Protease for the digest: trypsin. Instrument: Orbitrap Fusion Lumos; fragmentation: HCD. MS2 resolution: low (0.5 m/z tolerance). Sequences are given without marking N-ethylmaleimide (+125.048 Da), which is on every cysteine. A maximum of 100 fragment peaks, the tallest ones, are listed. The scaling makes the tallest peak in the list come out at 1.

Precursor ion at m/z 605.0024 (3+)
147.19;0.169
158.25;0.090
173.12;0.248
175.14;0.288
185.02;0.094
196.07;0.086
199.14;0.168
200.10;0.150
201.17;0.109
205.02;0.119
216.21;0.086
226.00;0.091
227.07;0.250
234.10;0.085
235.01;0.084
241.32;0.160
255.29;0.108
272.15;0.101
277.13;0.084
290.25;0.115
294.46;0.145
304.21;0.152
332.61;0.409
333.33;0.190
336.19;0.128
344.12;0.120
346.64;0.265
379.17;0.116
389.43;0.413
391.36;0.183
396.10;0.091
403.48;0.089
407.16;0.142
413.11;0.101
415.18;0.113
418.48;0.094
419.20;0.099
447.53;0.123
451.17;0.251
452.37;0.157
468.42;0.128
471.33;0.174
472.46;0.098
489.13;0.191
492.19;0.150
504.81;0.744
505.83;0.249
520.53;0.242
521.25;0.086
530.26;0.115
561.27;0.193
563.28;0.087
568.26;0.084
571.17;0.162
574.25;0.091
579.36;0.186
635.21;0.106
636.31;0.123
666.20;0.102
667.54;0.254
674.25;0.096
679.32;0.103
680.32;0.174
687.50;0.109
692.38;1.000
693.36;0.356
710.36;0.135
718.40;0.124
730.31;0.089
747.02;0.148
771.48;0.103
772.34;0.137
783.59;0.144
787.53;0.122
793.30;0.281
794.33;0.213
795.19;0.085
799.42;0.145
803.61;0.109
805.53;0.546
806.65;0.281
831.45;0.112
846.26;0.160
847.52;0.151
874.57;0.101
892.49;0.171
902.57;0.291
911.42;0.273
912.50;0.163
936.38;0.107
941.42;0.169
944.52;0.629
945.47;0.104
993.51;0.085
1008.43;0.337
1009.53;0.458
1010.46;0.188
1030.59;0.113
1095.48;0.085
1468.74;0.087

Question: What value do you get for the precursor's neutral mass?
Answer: It is 1811.985 Da, since (m/z − 1.00728) × 3 gives that value.

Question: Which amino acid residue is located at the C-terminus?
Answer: K, that is, lysine.

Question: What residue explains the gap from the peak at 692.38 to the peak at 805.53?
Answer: The observed gap, 113.15, agrees with the residue mass of leucine or isoleucine (L/I), 113.08.

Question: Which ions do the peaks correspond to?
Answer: y1 = 147.19, y3 = 407.16, y5 = 667.54, y7 = 911.42, y8 = 1008.43, y8^2 = 504.81, b4 = 451.17, b5 = 579.36, b5^2 = 290.25, b6 = 692.38, b7 = 805.53, b7^2 = 403.48, b8 = 902.57, a2 = 173.12, y9^2 or b5-H2O = 561.27, b6 M+1 = 693.36, b7 M+1 = 806.65, y7 M+1 = 912.50

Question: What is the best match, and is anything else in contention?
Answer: SLLHQLLPEDFLM[Oxidation]LK - 0.99

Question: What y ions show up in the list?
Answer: y1, y3, y5, y7 and y8.

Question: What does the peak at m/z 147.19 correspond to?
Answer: The ion y1 accounts for m/z 147.19: the last residue (K), charge 1+.

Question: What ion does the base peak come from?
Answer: Identity of m/z 692.38: b6 - the first 6 residues (SLLHQL), charge 1+.

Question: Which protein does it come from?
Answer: NFX1-type zinc finger-containing protein 1 (ZNFX1, Q9P2E3, Homo sapiens), residues 1672 to 1686.